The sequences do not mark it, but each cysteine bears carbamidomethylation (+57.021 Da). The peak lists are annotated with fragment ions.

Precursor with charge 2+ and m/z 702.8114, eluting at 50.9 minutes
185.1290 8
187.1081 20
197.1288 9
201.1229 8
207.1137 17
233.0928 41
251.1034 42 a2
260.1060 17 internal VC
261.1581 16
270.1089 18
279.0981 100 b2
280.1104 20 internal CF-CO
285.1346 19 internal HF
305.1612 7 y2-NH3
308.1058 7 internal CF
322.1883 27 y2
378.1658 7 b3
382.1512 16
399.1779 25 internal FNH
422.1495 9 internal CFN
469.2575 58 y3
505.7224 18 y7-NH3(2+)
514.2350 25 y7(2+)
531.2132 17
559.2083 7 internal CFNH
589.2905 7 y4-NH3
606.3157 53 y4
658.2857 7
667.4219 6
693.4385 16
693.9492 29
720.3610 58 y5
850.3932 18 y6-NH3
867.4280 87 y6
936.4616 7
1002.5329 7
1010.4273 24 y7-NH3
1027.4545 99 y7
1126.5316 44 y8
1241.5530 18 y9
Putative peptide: YDVCFNHFFR (very strong)
Formula: C66H85N17O16S; Monoisotopic mass: 1403.6081 Da; Precursor mass error: +0.1 ppm; Explained intensity: 77%; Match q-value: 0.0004; Specificity: one end was not made by the enzyme

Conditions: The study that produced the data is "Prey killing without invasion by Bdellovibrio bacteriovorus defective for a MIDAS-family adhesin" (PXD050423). Sample details: organism: Escherichia coli prey with Bdellovibrio bacteriovorus predator; strain: B. bacteriovorus HD100 Δbd0875 on E. coli S17-1; material: empty bdelloplasts enriched by Percoll gradient; genotype: predator deletion of bd0875 (MIDAS adhesin). The digest was prepared with trypsin. The fragmentation method was HCD, and the measurements were made on Q Exactive.